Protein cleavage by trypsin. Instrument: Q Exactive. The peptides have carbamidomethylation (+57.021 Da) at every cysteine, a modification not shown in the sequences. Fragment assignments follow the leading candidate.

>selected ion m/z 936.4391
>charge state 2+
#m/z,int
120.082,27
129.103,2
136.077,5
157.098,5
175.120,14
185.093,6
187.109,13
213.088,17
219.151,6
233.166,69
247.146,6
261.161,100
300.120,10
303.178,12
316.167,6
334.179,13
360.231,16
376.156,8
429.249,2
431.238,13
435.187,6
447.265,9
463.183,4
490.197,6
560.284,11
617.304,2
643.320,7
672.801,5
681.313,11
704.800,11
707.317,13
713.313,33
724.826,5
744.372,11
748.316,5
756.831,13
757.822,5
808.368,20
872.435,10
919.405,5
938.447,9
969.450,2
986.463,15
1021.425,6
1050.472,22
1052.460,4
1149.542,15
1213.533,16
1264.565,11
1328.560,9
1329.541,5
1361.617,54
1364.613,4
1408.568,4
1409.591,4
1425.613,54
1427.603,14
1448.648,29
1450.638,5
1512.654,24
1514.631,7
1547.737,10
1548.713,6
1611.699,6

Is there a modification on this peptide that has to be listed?
Yes; oxidation on M11.

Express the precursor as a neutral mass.
1870.864 Da, which is the difference m/z − 1.00728 multiplied by 2.

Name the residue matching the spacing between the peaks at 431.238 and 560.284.
The gap equals 129.046 and corresponds to glutamate (E), which has a residue mass of 129.043.

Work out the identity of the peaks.
imm(F)	120.082
imm(Y)	136.077
internal SP-CO	157.098
y1+	175.120
internal SP	185.093
internal VS	187.109
internal PD	213.088
internal FV-CO	219.151
a2+	233.166
internal FV	247.146
b2+	261.161
internal SPD	300.120
y2+	303.178
internal FVS-H2O	316.167
internal FVS	334.179
b3+	360.231
b4-H2O+	429.249
y3+	431.238
b4+	447.265
internal SPDY	463.183
internal PDYN	490.197
y4+	560.284
y5-CH4SO+	643.320
y11-CH4SO++	681.313
y11-NH3++	704.800
y5+	707.317
y11++	713.313
y12-CH4SO++	724.826
y6-CH4SO+	744.372
y12-NH3++	748.316
y12++	756.831
y6+	808.368
y7-NH3+	919.405
y8+	1050.472
y9-CH4SO+	1149.542
y9+	1213.533
y10-CH4SO+	1264.565
y10+	1328.560
y11-CH4SO+	1361.617
y11+	1425.613
y12-CH4SO+	1448.648
y12+	1512.654
y13+	1611.699

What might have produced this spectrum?
IFVSPDYNQTM[Oxidation]EQQR
Match probability: 99%

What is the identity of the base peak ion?
Ion b2+ is the peak at m/z 261.161: the first 2 residues (IF), charge 1+.